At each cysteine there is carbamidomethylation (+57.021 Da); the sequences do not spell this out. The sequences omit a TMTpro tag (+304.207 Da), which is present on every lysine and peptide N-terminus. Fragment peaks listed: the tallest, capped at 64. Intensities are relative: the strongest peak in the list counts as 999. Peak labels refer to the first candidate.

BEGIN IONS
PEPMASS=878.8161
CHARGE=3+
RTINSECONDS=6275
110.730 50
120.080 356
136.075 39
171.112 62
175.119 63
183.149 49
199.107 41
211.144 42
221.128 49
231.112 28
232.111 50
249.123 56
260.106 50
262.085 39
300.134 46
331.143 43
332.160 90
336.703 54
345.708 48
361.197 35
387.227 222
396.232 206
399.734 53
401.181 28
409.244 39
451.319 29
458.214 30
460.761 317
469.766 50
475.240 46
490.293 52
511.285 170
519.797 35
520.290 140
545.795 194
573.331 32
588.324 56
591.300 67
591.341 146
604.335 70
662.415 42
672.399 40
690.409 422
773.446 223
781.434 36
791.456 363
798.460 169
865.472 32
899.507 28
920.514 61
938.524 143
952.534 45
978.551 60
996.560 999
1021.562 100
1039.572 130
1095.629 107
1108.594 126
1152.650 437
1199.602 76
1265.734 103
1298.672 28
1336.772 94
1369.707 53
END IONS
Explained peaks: 175.12 is y1, 361.20 is y2, 475.24 is y3, 588.32 is y4, 798.46 is y6, 399.73 is y6++, 899.51 is y7, 996.56 is y8, 1095.63 is y9, 1152.65 is y10, 1265.73 is y11, 1336.77 is y12, 490.29 is b2, 591.34 is b3, 690.41 is b4, 791.46 is b5, 938.52 is b6, 1039.57 is b7, 1199.60 is b8, 1298.67 is b9, 1369.71 is b10, 458.21 is y3-NH3, 781.43 is y6-NH3, 978.55 is y8-H2O, 573.33 is b3-H2O, 672.40 is b4-H2O, 773.45 is b5-H2O, 920.51 is b6-H2O, 1021.56 is b7-H2O, 662.42 is a4, 171.11 is internal VA, 183.15 is internal PI-CO, 199.11 is internal PT, 211.14 is internal PI, 221.13 is internal TF-CO, 231.11 is internal TF-H2O, 232.11 is internal CV-CO, 249.12 is internal TF, 260.11 is internal CV, 262.09 is internal TC, 331.14 is internal CVA, 409.24 is internal PTPI, 120.08 is immonium F
Top candidate: GQTVTFTCVAIGVPTPIINWR
Probability: 99%
Mods: only the fixed ones
Chemical formula: C114[13C]7H193N29[15N]2O32S
Monoisotopic mass: 2633.4324 Da
Intensity explained: 71%
Bonds covered: 18 of 20
Order taken from the database: G1-Q2, P16-I17

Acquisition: Organism of origin: Homo sapiens. The peptides come from proteins digested with trypsin. Instrument: Orbitrap Exploris 480; fragmentation: HCD.